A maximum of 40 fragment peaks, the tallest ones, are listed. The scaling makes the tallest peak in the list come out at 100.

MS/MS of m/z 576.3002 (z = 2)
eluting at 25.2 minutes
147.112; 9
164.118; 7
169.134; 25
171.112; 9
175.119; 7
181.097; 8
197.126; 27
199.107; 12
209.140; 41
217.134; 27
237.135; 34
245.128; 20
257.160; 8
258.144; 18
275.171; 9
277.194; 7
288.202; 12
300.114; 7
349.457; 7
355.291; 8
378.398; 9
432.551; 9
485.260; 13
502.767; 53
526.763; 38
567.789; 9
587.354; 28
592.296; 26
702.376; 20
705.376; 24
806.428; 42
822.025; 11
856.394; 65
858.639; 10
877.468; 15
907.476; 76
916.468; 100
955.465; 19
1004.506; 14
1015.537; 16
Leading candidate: FPTTLTSEQK
Assignment confidence: 0.99
Alternatives: nothing close
PTMs: none; Calculated mass: 1150.5870 Da; Share of listed intensity explained: 36%; Bond coverage: 7 of 9; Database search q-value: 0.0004; Stretches of unproven order: T6-E8
Labelled peaks:
ion	m/z
y1	147.112
a2	217.134
b2	245.128
y2-H2O	257.160
y2-NH3	258.144
y2	275.171
y9 2+	502.767
parent-NH3 2+	567.789
y5	592.296
y6	705.376
y7	806.428
y8	907.476

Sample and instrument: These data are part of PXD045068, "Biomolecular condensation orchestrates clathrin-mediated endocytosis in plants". Sample source (organism): Arabidopsis thaliana. PSB-D Arabidopsis cell suspension cultures expressing AtEH1-linker-TurboID; biotinylated proteins streptavidin-enriched and digested; LC-MS/MS on Q Exactive; Mascot search; enrichment scored against unrelated-bait TurboID datasets. Recorded for this sample: strain: PSB-D; material: cell suspension culture. Digestion protease: trypsin. Source instrument: Q Exactive.